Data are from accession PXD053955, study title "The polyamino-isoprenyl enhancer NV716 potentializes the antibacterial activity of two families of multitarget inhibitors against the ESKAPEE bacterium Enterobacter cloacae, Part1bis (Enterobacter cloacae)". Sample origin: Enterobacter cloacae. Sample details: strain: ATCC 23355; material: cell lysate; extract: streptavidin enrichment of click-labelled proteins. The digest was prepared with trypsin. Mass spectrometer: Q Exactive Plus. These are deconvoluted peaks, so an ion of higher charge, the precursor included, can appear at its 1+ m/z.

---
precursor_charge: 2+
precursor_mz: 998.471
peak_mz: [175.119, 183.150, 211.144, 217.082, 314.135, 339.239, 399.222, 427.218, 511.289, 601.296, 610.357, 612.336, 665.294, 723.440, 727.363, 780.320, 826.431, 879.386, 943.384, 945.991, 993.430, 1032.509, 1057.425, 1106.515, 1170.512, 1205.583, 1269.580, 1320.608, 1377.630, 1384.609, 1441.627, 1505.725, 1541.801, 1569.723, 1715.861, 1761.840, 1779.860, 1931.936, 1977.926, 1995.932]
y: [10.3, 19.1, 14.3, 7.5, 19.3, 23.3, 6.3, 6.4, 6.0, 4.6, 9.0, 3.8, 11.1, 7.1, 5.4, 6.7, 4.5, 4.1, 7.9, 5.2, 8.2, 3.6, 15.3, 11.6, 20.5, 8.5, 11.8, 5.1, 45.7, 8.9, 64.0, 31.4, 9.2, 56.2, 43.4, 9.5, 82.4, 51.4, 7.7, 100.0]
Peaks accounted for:
- y1, 175.119
- internal PI-CO, 183.150
- internal PI, 211.144
- b2, 217.082
- b3, 314.135
- internal PIK, 339.239
- a4, 399.222
- b4, 427.218
- internal PIKGD, 511.289
- y5-CH4SO, 601.296
- internal PIKGDV, 610.357
- b6, 612.336
- y5, 665.294
- b7, 727.363
- y6, 780.320
- b8, 826.431
- y7-CH4SO, 879.386
- y7, 943.384
- y8-CH4SO, 993.430
- y8, 1057.425
- y9-CH4SO, 1106.515
- y9, 1170.512
- y10-CH4SO, 1205.583
- y10, 1269.580
- y11-CH4SO, 1320.608
- y12-CH4SO, 1377.630
- y11, 1384.609
- y12, 1441.627
- y13-CH4SO, 1505.725
- y13, 1569.723
- y15-CH4SO, 1715.861
- y15-H2O, 1761.840
- y15, 1779.860
- precursor, 1995.932
Peptide: SEPIKGDVLNYDEVM(+15.99)DR (confident)
Chemical formula: C84H134N22O32S | Explained intensity: 89% | Backbone bonds with an ion: 12 of 16 | Neutral mass: 1994.927 Da | Residues the ladder does not order: S1-E2, E13-D16